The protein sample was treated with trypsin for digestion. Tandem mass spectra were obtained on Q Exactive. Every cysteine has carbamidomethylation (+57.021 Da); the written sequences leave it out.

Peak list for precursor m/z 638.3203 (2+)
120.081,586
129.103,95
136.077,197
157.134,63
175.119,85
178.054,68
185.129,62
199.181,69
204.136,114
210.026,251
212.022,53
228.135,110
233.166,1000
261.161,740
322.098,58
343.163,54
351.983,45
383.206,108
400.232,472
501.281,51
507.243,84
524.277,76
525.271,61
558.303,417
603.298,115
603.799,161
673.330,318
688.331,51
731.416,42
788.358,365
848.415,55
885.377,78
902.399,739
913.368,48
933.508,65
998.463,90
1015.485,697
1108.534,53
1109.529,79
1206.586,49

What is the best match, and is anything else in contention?
FLLNDDGTPGAR - 0.99

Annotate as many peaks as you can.
mz,ion
233.166,a2
261.161,b2
902.399,y9
1015.485,y10
120.081,F immonium
400.232,y4
558.303,y6
788.358,y8
673.330,y7
228.135,int LN
383.206,y4-NH3
998.463,y10-NH3
175.119,y1
885.377,y9-NH3
343.163,int LND
501.281,y5

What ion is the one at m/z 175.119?
That's y1 at m/z 175.119, in other words the last residue (R), charge 1+.

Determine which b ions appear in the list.
b2.

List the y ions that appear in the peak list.
y1, y4, y5, y6, y7, y8, y9 and y10.

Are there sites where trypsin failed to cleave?
Missed cleavages: none.